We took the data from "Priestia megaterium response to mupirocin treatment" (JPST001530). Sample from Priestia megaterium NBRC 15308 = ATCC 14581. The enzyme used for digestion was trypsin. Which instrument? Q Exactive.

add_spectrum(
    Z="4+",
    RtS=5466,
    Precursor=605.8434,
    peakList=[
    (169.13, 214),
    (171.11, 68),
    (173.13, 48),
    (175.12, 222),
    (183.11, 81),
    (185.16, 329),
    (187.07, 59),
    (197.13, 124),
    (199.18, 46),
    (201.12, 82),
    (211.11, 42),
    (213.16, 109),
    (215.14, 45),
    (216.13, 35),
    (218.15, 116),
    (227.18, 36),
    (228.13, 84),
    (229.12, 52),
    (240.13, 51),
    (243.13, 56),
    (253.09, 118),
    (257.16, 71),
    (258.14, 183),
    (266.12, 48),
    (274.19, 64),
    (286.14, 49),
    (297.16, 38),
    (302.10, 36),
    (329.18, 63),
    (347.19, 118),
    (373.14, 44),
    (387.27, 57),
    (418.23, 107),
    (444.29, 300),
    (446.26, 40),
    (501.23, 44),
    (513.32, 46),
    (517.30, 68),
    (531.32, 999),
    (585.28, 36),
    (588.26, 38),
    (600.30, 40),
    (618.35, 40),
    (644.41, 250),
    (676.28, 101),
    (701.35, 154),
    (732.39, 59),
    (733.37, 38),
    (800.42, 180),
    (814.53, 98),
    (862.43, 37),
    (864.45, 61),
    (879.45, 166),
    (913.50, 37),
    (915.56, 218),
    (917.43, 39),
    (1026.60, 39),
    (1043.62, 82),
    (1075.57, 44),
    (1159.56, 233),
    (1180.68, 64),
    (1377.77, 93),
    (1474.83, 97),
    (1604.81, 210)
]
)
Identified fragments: 175.12 y1 +R | 274.19 y2 +V | 387.27 y3 +L | 444.29 y4 +G | 531.32 y5 +S | 644.41 y6 +I | 915.56 y9 +TGL | 1043.62 y10 +Q | 1180.68 y11 +H | 201.12 b2 +LS | 701.35 b7 | 800.42 b8 +V | 913.50 b9 +L | 257.16 y2-NH3 | 513.32 y5-H2O | 183.11 b2-H2O | 173.13 a2 | 171.11 internal-AV | 185.16 internal-VL-CO | 187.07 internal-DA | 199.18 internal-LL-CO | 213.16 internal-VL | 216.13 internal-SK | 227.18 internal-LL | 240.13 internal-ISG-H2O | 253.09 internal-DH | 258.14 internal-ISG | 266.12 internal-HQ | 302.10 internal-DDA | 373.14 internal-DDAA
Top hit: LSKDDAAVLLVDHQTGLISGLVR (prob. 0.90); alternatively ISKDDAAVLLVDHQTGLISGLVR (prob. 0.10)
Mods: none | Elemental formula: C106H182N30O34 | Matched intensity: 60% | Backbone bonds with an ion: 13 of 22 | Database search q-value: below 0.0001 | Protein match: Isochorismatase family protein (BG04_606, A0A0B6ARY4) | Location: 8-30 | Residues the ladder does not order: L1-S2, K3-A7, L10-D12, T15-L17
Likely co-fragmented peptide: GGLEVEGVPVFNTVAEAK (3+, m/z 605.99): 218.15 y2 | 228.13 b3 | 347.19 y3 | 418.23 y4 | 517.30 y5 | 585.28 b6 | 618.35 y6 | 732.39 y7 | 879.45 y8